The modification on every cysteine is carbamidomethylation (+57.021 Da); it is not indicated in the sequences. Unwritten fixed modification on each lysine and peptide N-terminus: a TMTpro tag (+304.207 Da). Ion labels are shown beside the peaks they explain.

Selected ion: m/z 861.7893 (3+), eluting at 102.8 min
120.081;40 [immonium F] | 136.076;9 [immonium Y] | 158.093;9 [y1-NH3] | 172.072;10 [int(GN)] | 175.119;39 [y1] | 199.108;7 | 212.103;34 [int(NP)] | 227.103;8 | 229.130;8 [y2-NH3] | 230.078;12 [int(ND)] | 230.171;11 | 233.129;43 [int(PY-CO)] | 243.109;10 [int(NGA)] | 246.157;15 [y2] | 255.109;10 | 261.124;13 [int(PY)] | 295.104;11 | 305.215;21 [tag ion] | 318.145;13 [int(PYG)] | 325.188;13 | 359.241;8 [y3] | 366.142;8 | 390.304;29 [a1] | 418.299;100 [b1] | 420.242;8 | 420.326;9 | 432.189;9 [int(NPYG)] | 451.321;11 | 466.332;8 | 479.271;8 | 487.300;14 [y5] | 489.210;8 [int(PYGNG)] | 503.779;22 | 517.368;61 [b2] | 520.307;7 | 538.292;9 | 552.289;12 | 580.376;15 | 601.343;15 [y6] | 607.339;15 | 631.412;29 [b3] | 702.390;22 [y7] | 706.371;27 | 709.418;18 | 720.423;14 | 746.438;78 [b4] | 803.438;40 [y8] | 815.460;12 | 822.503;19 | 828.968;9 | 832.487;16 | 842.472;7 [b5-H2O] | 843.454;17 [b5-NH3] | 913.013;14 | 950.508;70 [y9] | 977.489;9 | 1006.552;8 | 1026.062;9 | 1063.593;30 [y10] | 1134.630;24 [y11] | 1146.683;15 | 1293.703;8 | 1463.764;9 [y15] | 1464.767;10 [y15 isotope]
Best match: IVNDNPYGNGTAIFTTNGAIAR (very strong)
PTMs: only the fixed ones; Monoisotopic mass: 2582.3414 Da; Precursor error: +1.8 ppm; Intensity explained: 70%; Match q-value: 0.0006; Precursor neutral mass: 2582.346 Da; Stretches of unproven order: N5-Y7, G8-T11, G18-A19

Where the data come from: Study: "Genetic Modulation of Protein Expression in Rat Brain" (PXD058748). The sample under study is from Rattus norvegicus. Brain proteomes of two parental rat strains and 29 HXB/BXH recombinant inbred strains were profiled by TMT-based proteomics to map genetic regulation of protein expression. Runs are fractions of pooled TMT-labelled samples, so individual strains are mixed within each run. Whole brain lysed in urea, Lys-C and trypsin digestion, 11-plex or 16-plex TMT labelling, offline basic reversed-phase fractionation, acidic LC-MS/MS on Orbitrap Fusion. Recorded for this sample: material: whole brain. Digestion of the proteins employed trypsin. Mass spectrometer: Orbitrap Fusion. Fragmentation method: HCD.